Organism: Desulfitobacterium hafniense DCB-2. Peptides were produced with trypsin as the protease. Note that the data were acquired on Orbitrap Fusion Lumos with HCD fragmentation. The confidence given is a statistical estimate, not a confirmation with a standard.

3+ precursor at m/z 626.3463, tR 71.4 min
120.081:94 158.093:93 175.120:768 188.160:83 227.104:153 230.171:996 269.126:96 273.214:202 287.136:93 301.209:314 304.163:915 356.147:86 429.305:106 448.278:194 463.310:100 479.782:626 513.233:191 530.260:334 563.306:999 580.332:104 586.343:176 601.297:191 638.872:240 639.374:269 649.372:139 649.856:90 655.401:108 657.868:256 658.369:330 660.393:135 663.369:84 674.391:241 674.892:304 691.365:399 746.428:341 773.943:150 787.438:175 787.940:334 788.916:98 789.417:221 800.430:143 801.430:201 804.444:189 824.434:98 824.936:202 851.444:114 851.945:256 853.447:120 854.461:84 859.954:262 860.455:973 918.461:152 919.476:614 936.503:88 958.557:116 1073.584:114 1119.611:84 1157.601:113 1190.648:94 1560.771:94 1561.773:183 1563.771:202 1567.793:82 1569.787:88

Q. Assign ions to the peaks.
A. 175.120: y_1; 304.163: y_2; 530.260: y_4; 601.297: y_5; 958.557: y_6; 479.782: y_6²⁺; 1073.584: y_7; 657.868: y_9²⁺; 788.916: y_11²⁺; 301.209: b_1; 448.278: b_2; 563.306: b_3; 691.365: b_4; 804.444: b_5; 919.476: b_6; 638.872: b_7²⁺; 674.391: b_8²⁺; 787.438: b_10²⁺; 158.093: y_1-NH3; 287.136: y_2-NH3; 513.233: y_4-NH3; 273.214: a_1; 663.369: a_4; 227.104: PE internal; 356.147: PEE internal; 429.305: K(tmt)A internal; 655.401: K(tmt)APE internal; 120.081: imm. F; 230.171: cleaved tag; 639.374: b_7²⁺+i; 658.369: y_9²⁺+i; 674.892: b_8²⁺+i

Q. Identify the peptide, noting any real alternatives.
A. (tmt)-AFDQIDK(tmt)APEER
Probability correct: 0.99